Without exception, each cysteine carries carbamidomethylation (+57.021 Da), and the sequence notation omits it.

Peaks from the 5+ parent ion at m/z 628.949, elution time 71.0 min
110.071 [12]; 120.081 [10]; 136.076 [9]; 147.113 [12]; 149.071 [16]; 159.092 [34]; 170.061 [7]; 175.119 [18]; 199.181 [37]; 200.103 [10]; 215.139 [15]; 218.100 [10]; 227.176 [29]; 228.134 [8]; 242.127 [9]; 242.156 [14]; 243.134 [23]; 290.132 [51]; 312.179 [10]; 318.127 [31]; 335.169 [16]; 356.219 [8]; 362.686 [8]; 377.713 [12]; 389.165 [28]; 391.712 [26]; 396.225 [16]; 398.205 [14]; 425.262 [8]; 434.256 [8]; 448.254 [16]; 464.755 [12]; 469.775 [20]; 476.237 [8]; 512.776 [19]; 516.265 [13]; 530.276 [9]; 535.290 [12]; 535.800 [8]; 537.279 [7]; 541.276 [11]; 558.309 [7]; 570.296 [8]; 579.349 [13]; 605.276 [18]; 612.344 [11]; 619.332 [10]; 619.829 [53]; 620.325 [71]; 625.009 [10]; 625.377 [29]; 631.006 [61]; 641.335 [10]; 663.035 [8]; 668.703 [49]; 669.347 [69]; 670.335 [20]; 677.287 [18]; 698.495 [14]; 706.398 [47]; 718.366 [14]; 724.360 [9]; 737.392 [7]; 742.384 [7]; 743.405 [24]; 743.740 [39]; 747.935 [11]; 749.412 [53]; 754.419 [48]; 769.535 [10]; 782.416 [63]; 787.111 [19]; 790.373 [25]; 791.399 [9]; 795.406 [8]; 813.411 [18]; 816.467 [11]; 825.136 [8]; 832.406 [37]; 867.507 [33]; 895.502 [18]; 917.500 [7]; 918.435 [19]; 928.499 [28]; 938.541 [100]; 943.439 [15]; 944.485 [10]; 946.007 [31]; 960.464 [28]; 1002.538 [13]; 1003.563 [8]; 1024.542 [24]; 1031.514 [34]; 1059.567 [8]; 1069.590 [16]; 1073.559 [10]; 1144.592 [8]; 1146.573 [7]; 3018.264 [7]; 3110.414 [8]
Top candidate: ASRPEQLLELLGSDHSLHHNHAALILIR [99%]
PTMs: none; Monoisotopic mass: 3139.7003 Da; Share of listed intensity explained: 28%; Source protein: FAST kinase domain-containing protein 4 (Tbrg4, Q91YM4); Residues: 77-104; Neutral mass: 3139.709 Da; Residues the ladder does not order: A1-E5, S13-D14, S16-H18, H19-H21, A23-I27
Interpreted peaks: 110.071 imm H, 175.119 y1, 335.169 b6 2+, 356.219 internal LLE, 391.712 b7 2+, 448.254 b8 2+, 512.776 b9 2+, 541.276 b5, 579.349 y10 2+, 631.006 y17 3+, 668.703 y18 3+, 698.495 y6, 706.398 y19 3+, 747.935 y13 2+, 749.412 y20 3+, 769.535 y7, 782.416 b7, 787.111 y21 3+, 791.399 b21 3+, 816.467 y14 2+, 895.502 b8, 917.500 y16 2+, 946.007 y17 2+, 1024.542 b9
Likely also present: WMALESILHR (2+, m/z 628.34): 312.179 y2, 318.127 b2, 389.165 b3, 425.262 y3, 625.377 y5, 754.419 y6, 867.507 y7, 938.541 y8, 1069.590 y9

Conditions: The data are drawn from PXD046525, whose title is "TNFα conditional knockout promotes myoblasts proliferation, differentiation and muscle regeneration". The sample originates from Mus musculus. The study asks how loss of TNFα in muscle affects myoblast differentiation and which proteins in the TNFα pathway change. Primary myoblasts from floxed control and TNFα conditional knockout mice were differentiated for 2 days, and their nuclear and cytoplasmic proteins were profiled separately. Nuclear/cytoplasmic protein kit extraction, sonication, acetone precipitation, trypsin digestion, DTT/IAA; nanoLC (EASY-nLC 1200, 25 cm C18, 90 min gradient) on Orbitrap Exploris 480 with FAIMS (-45/-65 V), DDA top-25 HCD. Conditions of this sample: material: primary myoblasts; genotype: floxed control (Tnf flox); time: 2 days differentiation; extract: cytoplasmic protein fraction. Digestion of the proteins employed trypsin. Note that the data were acquired on Orbitrap Exploris 480 with HCD fragmentation.